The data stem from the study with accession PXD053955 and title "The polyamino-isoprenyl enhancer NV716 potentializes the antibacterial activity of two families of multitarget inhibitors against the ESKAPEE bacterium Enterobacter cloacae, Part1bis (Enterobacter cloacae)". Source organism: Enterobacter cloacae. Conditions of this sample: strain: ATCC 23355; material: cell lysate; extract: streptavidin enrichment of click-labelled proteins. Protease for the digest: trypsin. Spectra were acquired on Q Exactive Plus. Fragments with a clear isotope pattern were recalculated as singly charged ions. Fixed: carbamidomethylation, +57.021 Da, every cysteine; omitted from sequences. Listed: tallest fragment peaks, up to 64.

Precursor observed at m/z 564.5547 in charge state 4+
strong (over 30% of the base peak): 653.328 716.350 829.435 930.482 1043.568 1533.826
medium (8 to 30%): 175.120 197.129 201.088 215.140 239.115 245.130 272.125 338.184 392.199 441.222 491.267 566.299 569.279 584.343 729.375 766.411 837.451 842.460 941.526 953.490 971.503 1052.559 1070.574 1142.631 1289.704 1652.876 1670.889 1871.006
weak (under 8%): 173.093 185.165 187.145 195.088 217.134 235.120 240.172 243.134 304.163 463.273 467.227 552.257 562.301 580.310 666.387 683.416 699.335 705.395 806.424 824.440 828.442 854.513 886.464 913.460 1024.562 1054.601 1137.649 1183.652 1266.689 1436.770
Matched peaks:
int(AE-CO) 173.093
y1 175.120
int(IT-CO) 187.145
int(IT-H2O) 197.129
int(AE) 201.088
int(IT) 215.140
int(PF-CO) 217.134
int(HP) 235.120
int(TH) 239.115
int(EL) 243.134
int(PF) 245.130
b3 272.125
y2 304.163
int(VTH) 338.184
int(PFF) 392.199
y3 441.222
int(PFFV) 491.267
y4-NH3 552.257
y4 569.279
int(PFFVIT) 705.395
y5 716.350
y6 829.435
y14^2 886.464
y7-NH3 913.460
y7 930.482
y8 1043.568
y9 1142.631
y10 1289.704
y11 1436.770
y12 1533.826
y13-H2O 1652.876
y13 1670.889
y15 1871.006
Likeliest peptide: AAELVTHPFFVITLFQHER
Estimated confidence: about even
Runners-up: AAELVTHPFFVLTLFQHER, about even
These differ only by I and L, which have the same mass.
Precursor neutral mass: 2254.190 Da